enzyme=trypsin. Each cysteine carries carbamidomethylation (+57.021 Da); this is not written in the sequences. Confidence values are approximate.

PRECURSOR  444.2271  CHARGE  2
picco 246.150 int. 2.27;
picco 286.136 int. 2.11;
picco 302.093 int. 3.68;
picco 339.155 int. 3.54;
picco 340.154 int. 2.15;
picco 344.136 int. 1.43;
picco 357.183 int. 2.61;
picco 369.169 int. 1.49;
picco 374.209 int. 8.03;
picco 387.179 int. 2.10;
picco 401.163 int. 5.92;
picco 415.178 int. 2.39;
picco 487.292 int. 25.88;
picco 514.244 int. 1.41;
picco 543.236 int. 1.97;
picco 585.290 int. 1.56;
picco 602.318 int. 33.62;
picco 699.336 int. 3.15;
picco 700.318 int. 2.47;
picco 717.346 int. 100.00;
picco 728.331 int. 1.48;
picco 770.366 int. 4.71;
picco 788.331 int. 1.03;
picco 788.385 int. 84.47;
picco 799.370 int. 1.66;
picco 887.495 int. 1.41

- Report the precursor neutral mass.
  886.440 Da; that is (m/z − 1.00728) times 2.

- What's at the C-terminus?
  R (arginine).

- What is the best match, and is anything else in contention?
  1. VADDIQAR	0.99

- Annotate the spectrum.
  y2 at 246.150 | b3 at 286.136 | internal-ADD at 302.093 | y3-NH3 at 357.183 | y3 at 374.209 | b4 at 401.163 | internal-ADDI at 415.178 | y4 at 487.292 | b5 at 514.244 | y5-NH3 at 585.290 | y5 at 602.318 | y6-H2O at 699.336 | y6-NH3 at 700.318 | y6 at 717.346 | y7-H2O at 770.366 | y7 at 788.385

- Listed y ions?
  y2, y3, y4, y5, y6 and y7.

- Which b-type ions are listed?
  b3, b4 and b5.

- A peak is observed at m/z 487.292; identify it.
  The peak at m/z 487.292 is assigned to y4, which represents the last 4 residues (IQAR), charge 1+.

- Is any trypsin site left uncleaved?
  Zero missed sites.